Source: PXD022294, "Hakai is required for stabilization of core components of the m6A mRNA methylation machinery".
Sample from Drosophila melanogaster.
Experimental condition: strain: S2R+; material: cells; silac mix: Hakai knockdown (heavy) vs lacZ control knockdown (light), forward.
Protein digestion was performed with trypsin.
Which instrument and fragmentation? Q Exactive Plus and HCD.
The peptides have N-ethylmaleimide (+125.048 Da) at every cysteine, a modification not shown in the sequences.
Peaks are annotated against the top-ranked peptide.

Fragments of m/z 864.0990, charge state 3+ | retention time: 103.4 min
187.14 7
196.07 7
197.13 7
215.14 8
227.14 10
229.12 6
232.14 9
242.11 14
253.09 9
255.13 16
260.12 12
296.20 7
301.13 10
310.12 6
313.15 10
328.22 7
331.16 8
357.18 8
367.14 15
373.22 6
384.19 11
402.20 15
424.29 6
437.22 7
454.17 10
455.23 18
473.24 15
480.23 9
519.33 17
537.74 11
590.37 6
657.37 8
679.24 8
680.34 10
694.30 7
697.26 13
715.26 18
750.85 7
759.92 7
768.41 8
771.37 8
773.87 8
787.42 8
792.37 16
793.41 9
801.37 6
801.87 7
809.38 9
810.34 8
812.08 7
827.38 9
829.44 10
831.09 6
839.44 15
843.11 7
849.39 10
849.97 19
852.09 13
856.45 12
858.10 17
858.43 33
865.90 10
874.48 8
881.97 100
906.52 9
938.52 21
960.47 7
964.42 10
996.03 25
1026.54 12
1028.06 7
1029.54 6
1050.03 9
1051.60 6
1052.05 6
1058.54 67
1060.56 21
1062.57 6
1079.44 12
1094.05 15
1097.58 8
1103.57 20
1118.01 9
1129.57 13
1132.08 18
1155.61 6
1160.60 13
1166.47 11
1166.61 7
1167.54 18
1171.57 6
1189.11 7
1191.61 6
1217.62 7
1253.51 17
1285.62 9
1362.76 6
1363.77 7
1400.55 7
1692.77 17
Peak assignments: 519.33 y(4), 590.37 y(5) +A, 1051.60 y(9), 1166.61 y(10) +D, 759.92 y(13)²⁺ +RPV, 881.97 y(15)²⁺ +PM(+15.99), 938.52 y(16)²⁺ +L, 996.03 y(17)²⁺ +D, 1103.57 y(19)²⁺ +SQ, 1132.08 y(20)²⁺ +G, 1160.60 y(21)²⁺ +G, 1189.11 y(22)²⁺ +G, 1217.62 y(23)²⁺ +G, 812.08 y(23)³⁺, 831.09 y(24)³⁺ +G, 715.26 b(9), 849.97 y(15)-CH4SO²⁺, 906.52 y(16)-CH4SO²⁺, 196.07 b(3)-H2O, 253.09 b(4)-H2O, 310.12 b(5)-H2O, 367.14 b(6)-H2O, 454.17 b(7)-H2O, 697.26 b(9)-H2O, 810.34 b(10)-H2O, 858.10 parent-H2O³⁺, 858.43 parent-NH3³⁺, 357.18 internal QDL, 373.22 internal PFK
Best candidate: (+42.01)-GGGGGGSQDLPM(+15.99)RPVDFSNLAPFKK - outside chance
Neutral mass: 2589.275 Da